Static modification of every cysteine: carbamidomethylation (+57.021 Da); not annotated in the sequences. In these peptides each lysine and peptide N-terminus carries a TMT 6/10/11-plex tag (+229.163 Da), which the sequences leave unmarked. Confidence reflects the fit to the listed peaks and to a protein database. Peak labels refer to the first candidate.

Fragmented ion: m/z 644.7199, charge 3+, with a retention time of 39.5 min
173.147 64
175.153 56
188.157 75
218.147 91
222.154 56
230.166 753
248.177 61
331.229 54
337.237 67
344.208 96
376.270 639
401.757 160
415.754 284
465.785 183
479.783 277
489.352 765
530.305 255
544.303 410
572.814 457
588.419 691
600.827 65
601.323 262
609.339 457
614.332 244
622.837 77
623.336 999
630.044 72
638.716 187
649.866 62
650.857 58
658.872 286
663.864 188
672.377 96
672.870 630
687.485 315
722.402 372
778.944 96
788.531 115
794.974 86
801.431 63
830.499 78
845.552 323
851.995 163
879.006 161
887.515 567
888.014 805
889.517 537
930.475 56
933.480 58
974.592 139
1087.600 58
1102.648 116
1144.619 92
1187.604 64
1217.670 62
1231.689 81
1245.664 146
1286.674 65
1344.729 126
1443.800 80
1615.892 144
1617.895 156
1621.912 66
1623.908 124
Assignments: y(1) (376.270); y(2) (489.352); y(3) (588.419); y(4) (687.485); y(5) (788.531); y(6) (845.552); y(7) (974.592); y(8) (1102.648); y(9) (1231.689); y(10)^2 (794.974); b(1) (344.208); b(3) (830.499); b(3)^2 (415.754); b(4)^2 (479.783); b(5) (1087.600); b(5)^2 (544.303); b(6) (1144.619); b(6)^2 (572.814); b(7) (1245.664); b(7)^2 (623.336); b(8) (1344.729); b(8)^2 (672.870); b(9) (1443.800); b(9)^2 (722.402); b(10)^2 (778.944); b(7)-H2O^2 (614.332); b(8)-H2O^2 (663.864); a(7) (1217.670); parent-H2O^3 (638.716); intact tag (230.166)
Candidate: NKEQEGTVVLK (99%)
Mods: only the fixed ones | Theoretical neutral mass: 1931.1660 Da | Precursor mass error: -14.5 ppm | Share of listed intensity explained: 61% | Bond coverage: 10 of 10 | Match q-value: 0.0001 | From protein: Intersectin-1 (Itsn1, Q9Z0R4) | Residues: 461-471 | Species: Mus musculus | Stretches of unproven order: none

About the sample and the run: The sample was prepared from Mus musculus. Sample conditions: run type: fraction series; material: striatum; mixed conditions: vehicle + L-dopa and sitagliptin + L-dopa; fraction: fraction 01. Protease: trypsin. Tandem mass spectra were obtained on Orbitrap Exploris 240 by means of HCD fragmentation.